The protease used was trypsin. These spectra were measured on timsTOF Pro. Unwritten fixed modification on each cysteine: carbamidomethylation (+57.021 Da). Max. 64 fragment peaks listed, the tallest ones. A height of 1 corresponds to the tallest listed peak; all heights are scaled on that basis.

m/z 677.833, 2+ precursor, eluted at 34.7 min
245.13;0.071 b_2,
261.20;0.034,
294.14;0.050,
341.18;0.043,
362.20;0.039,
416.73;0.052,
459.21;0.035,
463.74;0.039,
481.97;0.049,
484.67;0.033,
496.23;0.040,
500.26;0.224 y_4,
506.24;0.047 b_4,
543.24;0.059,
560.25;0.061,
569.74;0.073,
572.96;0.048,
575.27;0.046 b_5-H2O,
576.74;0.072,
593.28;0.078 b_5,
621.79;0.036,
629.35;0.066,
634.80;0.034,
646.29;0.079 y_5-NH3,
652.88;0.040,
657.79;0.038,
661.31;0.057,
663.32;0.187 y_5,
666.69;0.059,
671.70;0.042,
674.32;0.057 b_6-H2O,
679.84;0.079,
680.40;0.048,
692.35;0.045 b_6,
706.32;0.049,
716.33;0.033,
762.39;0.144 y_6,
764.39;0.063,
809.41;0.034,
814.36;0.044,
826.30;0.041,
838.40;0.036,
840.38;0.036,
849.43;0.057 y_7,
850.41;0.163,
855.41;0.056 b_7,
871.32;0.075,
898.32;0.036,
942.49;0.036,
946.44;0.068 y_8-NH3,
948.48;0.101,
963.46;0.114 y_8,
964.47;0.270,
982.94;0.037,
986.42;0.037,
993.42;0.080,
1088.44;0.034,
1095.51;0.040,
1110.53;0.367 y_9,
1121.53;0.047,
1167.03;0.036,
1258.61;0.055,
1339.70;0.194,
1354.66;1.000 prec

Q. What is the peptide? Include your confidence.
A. PFFNSVYPNNR - 99%

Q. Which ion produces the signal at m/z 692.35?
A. For m/z 692.35, the assignment is b_6: the first 6 residues (PFFNSV), charge 1+.

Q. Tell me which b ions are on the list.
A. b2, b4, b5, b6 and b7.

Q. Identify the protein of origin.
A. TonB-dependent receptor (BKM63_04855, A0A1J7BY14), residues 660 to 670; number of other genes with the same peptide: 1.